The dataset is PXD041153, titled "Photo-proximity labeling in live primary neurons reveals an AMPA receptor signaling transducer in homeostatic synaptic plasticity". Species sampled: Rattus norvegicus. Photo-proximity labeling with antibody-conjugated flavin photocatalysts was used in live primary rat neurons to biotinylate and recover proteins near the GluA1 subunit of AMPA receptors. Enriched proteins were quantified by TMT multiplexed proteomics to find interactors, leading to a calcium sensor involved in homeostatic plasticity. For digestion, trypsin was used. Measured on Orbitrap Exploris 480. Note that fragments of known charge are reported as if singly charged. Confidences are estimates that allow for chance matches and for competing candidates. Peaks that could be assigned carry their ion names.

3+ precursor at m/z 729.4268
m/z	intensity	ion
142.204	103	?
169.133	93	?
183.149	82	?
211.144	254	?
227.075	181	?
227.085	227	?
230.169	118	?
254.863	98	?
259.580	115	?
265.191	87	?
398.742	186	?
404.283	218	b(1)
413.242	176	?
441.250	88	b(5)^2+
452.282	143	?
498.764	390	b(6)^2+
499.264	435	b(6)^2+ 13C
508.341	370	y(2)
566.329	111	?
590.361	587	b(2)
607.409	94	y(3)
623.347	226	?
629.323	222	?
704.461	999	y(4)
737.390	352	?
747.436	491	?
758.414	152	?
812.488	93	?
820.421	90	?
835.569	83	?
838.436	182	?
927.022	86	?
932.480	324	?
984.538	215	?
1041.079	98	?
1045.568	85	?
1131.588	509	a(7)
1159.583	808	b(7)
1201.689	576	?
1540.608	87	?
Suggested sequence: (+304.21)-VWPHGDYPLIPVGK(+304.21)
Posterior probability: 99%
Modified residues: a TMTpro tag on the N-terminus and a TMTpro tag on K14
Formula: C93[13C]14H162N20[15N]4O24
Calculated monoisotopic mass: 2185.2545 Da
Precursor mass error: +1.9 ppm
Cleavages seen: 8 of 13
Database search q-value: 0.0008
Source protein: Catalase (CAT, P00432)
Order not shown by the fragments: P3-G5, P8-I10, G13-K14